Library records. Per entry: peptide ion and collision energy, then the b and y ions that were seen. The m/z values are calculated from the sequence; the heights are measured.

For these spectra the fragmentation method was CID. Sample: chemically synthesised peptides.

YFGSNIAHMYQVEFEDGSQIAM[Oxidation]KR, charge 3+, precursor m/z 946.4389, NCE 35
311.139 3 b2
368.160 3 b3
381.718 3 y6²⁺
425.234 5 y7²⁺
445.711 3 b8²⁺
450.249 4 y3
453.745 21 y8²⁺
455.193 3 b4
511.258 5 y9²⁺
521.286 11 y4
569.235 5 b5
575.780 9 y10²⁺
592.763 5 b10²⁺
634.370 12 y5
649.314 13 y11²⁺
656.793 4 b11²⁺
682.320 7 b6
706.327 5 b12²⁺
713.835 8 y12²⁺
753.357 8 b7
762.429 15 y6
763.369 24 y13²⁺
770.848 8 b13²⁺
827.399 3 y14²⁺
844.382 9 b14²⁺
849.461 8 y7
890.416 13 b8
906.483 29 y8
908.930 32 y15²⁺
966.417 4 b16²⁺
974.451 25 y16²⁺
994.928 3 b17²⁺
1021.510 29 y9
1038.444 3 b18²⁺
1042.980 59 y17²⁺
1078.499 100 y18²⁺
1102.473 5 b19²⁺
1135.041 13 y19²⁺
1150.552 19 y10
1159.015 4 b20²⁺
1184.519 13 b10
1192.062 23 y20²⁺
1194.534 4 b21²⁺
1235.578 9 y21²⁺
1264.089 64 y22²⁺
1268.051 4 b22²⁺
1297.620 15 y11
1312.578 11 b11
1332.099 4 b23²⁺
1337.623 7 y23²⁺
1411.646 11 b12
1426.663 8 y12
1540.689 11 b13
1687.757 4 b14
1816.800 4 b15
1931.827 9 b16

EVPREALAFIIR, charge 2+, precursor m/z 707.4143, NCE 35
288.203 1 y2
401.287 2 y3
482.272 2 b4
507.274 2 b9²⁺
544.832 1 y9²⁺
548.355 3 y4
563.816 1 b10²⁺
593.359 29 y10²⁺
611.315 3 b5
619.393 6 y5
620.358 2 b11²⁺
642.893 100 y11²⁺
682.352 1 b6
732.477 4 y6
795.436 1 b7
803.514 8 y7
866.473 5 b8
932.556 10 y8
1013.541 8 b9
1126.625 8 b10
1239.710 9 b11

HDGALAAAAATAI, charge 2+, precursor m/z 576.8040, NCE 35
304.187 4 y3
375.224 9 y4
425.214 9 b10²⁺
446.261 13 y5
475.738 43 b11²⁺
494.236 4 b5
511.257 100 b12²⁺
517.298 9 y6
636.310 9 b7
707.347 13 b8
778.384 13 b9
849.421 22 b10
950.469 17 b11
1021.506 9 b12

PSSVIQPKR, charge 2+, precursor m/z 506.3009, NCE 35
175.119 8 y1
185.092 2 b2
272.124 25 b3
303.214 2 y2
371.193 13 b4
400.267 32 y3
414.259 10 y7²⁺
419.245 3 b8²⁺
457.775 11 y8²⁺
484.277 71 b5
528.325 81 y4
612.335 16 b6
641.409 100 y5
709.388 3 b7
740.478 14 y6
827.510 2 y7
837.483 5 b8

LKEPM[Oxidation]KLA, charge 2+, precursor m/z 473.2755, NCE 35
203.139 8 y2
242.186 43 b2
331.234 6 y3
371.229 55 b3
372.210 22 b6²⁺
416.733 18 y7²⁺
428.752 100 b7²⁺
468.282 1 b4
575.322 78 y5
615.317 7 b5
704.365 55 y6
743.412 17 b6
832.460 2 y7

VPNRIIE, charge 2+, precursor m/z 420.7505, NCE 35
148.060 12 y1
197.128 4 b2
261.145 9 y2
290.682 4 b5²⁺
347.224 30 b6²⁺
371.216 100 y6²⁺
467.272 2 b4
580.357 18 b5
644.373 17 y5
693.441 32 b6
741.425 17 y6

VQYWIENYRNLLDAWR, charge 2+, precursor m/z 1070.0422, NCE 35
361.198 2 y2
391.198 3 b3
432.235 56 y3
547.262 5 y4
577.277 2 b4
660.346 15 y5
690.361 1 b5
725.365 1 y11²⁺
773.430 5 y6
781.907 3 y12²⁺
819.404 2 b6
874.947 4 y13²⁺
887.473 11 y7
889.947 7 b14²⁺
933.446 2 b7
956.479 5 y14²⁺
1020.508 2 y15²⁺
1043.574 2 y8
1096.510 1 b8
1206.638 2 y9
1252.611 5 b9
1320.681 3 y10
1366.654 3 b10
1479.738 3 b11
1592.822 6 b12
1707.849 100 b13
1778.886 4 b14
1964.965 7 b15

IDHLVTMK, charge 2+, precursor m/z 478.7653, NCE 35
147.113 4 y1
229.118 5 b2
278.153 6 y2
364.710 100 y6²⁺
366.177 15 b3
379.201 13 y3
405.713 2 b7²⁺
422.223 34 y7²⁺
578.330 9 b5
591.353 20 y5
679.377 8 b6
728.412 20 y6
810.418 7 b7
843.439 10 y7

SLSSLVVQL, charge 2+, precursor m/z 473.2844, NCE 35
201.123 3 b2
260.160 14 y2
288.155 2 b3
359.229 87 y3
458.297 30 y4
488.271 13 b5
571.381 2 y5
587.340 100 b6
658.413 2 y6
686.408 20 b7
745.445 7 y7
814.467 25 b8

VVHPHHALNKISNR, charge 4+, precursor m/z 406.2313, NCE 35
199.144 7 b2
236.463 1 b6³⁺
245.143 4 y4²⁺
289.162 1 y2
336.203 12 b3
351.537 25 y9³⁺
354.190 6 b6²⁺
366.212 2 y6²⁺
376.194 20 y3
378.549 1 b10³⁺
389.709 3 b7²⁺
397.223 11 y10³⁺
416.244 2 b11³⁺
422.754 3 y7²⁺
429.574 50 y11³⁺
458.272 11 y8²⁺
475.260 100 y12³⁺
489.278 6 y4
503.272 3 b9²⁺
508.283 13 y13³⁺
526.802 5 y9²⁺
567.320 10 b10²⁺
570.315 6 b5
595.331 12 y10²⁺
643.857 12 y11²⁺

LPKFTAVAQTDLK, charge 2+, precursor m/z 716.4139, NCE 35
211.144 1 b2
260.197 14 y2
329.700 2 b6²⁺
339.239 8 b3
375.224 8 y3
379.234 1 b7²⁺
414.753 2 b8²⁺
423.240 4 y8²⁺
473.764 4 y9²⁺
476.271 6 y4
478.782 2 b9²⁺
486.307 19 b4
529.306 5 b10²⁺
547.298 5 y10²⁺
586.819 12 b11²⁺
587.355 16 b5
604.330 9 y5
611.346 100 y11²⁺
643.361 18 b12²⁺
658.392 16 b6
659.872 43 y12²⁺
675.367 32 y6
757.461 16 b7
774.436 19 y7
828.498 9 b8
845.473 20 y8
946.520 38 y9
956.556 8 b9
1057.604 22 b10
1093.589 44 y10
1172.631 26 b11
1221.684 10 y11
1285.715 26 b12